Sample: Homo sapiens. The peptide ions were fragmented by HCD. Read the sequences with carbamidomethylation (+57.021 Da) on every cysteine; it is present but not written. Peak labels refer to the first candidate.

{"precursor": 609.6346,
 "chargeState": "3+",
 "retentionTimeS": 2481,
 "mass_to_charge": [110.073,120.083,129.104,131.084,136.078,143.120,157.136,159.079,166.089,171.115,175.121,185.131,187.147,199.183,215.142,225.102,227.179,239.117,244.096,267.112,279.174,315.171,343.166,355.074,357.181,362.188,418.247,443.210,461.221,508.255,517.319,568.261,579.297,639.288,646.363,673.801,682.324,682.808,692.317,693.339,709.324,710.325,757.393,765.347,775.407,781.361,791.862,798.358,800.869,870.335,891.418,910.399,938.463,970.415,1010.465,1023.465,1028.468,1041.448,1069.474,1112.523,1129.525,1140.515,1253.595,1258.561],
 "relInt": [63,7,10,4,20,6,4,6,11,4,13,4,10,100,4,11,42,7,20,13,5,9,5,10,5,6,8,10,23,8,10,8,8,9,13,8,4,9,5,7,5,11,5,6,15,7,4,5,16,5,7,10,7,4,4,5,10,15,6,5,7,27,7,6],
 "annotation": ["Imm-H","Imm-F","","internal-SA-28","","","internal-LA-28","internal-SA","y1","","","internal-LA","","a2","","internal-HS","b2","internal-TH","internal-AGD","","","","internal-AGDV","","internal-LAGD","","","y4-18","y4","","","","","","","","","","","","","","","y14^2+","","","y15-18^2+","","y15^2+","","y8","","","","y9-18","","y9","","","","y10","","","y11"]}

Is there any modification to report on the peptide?
No, none to report.

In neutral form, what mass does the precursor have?
1825.882 Da, from (m/z − 1.00728) × 3.

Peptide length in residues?
It has 17 residues.

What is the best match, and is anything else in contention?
{"ILAGDVETHAEMVHSAF": "very strong"}

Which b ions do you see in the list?
b2.

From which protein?
Adenylyl cyclase-associated protein 2 (CAP2, P40123), residues 66 to 82.

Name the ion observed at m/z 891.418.
What appears at m/z 891.418 is y8, namely the last 8 residues (AEMVHSAF), charge 1+.

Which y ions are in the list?
y1, y4, y8, y9, y10, y11, y14 and y15.